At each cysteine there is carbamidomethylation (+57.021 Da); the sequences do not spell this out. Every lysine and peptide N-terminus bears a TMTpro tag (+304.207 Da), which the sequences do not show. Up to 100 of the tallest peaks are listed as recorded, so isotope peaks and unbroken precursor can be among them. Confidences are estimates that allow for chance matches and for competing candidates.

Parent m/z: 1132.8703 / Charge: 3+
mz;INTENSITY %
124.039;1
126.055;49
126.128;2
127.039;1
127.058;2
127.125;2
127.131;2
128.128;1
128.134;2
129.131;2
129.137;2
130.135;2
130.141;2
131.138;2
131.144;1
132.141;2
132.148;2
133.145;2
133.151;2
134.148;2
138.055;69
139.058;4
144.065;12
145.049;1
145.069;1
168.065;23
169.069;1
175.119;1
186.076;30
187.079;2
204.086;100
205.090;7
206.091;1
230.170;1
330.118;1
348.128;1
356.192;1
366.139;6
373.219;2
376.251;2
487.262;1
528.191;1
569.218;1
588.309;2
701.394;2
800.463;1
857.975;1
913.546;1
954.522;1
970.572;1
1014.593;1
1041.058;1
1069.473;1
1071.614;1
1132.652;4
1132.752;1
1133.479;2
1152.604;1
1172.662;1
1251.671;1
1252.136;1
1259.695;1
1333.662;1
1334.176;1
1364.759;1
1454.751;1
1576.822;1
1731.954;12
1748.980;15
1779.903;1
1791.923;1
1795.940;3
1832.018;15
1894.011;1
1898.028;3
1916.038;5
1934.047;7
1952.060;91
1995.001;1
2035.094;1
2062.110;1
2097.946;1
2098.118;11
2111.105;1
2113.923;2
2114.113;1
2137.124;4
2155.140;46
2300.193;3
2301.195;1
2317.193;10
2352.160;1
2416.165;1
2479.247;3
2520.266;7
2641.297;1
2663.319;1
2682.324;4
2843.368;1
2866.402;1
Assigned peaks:
reporter	126.128
reporter	127.125
reporter	127.131
reporter	128.128
reporter	128.134
reporter	129.131
reporter	129.137
reporter	130.135
reporter	130.141
reporter	131.138
reporter	131.144
reporter	132.141
reporter	132.148
reporter	133.145
reporter	133.151
reporter	134.148
ox HexNAc fragment	138.055
ox HexNAc fragment isotope	139.058
ox HexNAc fragment	144.065
ox HexNAc fragment isotope	145.069
ox HexNAc-2H2O	168.065
ox HexNAc-2H2O isotope	169.069
ox HexNAc-H2O	186.076
ox HexNAc-H2O isotope	187.079
ox HexNAc	204.086
ox HexNAc isotope	205.090
ox HexNAc 2nd isotope	206.091
ox HexHexNAc	366.139
y3	373.219
b1	376.251
y5	588.309
y6	701.394
y7	800.463
y10	1071.614
Y0	1748.980
Y1	1952.060
Y1+Fuc	2098.118
Y2	2155.140
Y3	2317.193
Y4	2479.247
Interpretation: AN[+1647.6132]STGTLVITNPTR, highly likely
Modified residues: an N-glycan of composition HexNAc5Hex3Fuc1 on N2
Formula: C132[13C]7H235N25[15N]2O69
Share of listed intensity explained: 76%
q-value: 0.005
Source protein: Contactin-1 (Cntn1, Q63198)
Residues: 493-506
Species: Rattus norvegicus
Order not fixed by the main ion series: N2-T4, G5-L7, T10-N11, P12-R14

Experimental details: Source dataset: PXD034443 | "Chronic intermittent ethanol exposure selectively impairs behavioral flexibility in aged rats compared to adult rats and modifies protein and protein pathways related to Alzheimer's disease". The origin of the sample is Rattus norvegicus. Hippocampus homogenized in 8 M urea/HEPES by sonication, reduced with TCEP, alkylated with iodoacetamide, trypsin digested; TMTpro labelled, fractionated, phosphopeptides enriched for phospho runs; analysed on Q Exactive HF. Conditions of this sample: material: hippocampus; time: young adult (8 weeks old at start); tmt mix: ethanol gavage and water gavage rats; fraction: 23. Proteins were digested with trypsin. The spectra were recorded on Q Exactive HF.